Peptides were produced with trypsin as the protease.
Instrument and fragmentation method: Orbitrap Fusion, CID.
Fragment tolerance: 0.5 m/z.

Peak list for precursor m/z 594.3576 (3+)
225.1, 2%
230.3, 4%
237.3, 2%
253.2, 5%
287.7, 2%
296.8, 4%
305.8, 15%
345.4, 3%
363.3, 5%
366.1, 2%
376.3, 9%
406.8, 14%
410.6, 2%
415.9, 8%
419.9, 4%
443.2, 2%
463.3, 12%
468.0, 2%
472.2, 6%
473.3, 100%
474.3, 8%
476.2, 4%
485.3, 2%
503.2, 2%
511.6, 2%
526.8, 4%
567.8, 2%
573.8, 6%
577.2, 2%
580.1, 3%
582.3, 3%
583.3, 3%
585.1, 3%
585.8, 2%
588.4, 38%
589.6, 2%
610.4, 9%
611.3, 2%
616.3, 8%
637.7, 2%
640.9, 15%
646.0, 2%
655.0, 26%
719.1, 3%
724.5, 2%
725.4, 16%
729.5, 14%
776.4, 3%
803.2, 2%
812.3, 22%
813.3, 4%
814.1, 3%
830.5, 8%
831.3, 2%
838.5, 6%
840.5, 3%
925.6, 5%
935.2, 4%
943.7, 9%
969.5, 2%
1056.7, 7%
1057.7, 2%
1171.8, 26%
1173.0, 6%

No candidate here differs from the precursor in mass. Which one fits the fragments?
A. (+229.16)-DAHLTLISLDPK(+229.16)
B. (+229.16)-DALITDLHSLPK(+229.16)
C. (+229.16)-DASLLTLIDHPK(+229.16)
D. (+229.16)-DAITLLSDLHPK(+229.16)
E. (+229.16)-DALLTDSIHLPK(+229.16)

(+229.16)-DASLLTLIDHPK(+229.16), listed as C.

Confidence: 0.99
Interpreted peaks:
376.3,y(1)
473.3,y(2)
237.3,y(2)++
610.4,y(3)
305.8,y(3)++
725.4,y(4)
363.3,y(4)++
838.5,y(5)
419.9,y(5)++
526.8,y(7)++
719.1,y(11)++
503.2,b(3)
616.3,b(4)
729.5,b(5)
830.5,b(6)
415.9,b(6)++
943.7,b(7)
1056.7,b(8)
1171.8,b(9)
655.0,b(10)++
406.8,b(6)-H2O++
925.6,b(7)-H2O
463.3,b(7)-H2O++
588.4,prec-H2O+++
474.3,y(2) M+1
611.3,y(3) M+1
1057.7,b(8) M+1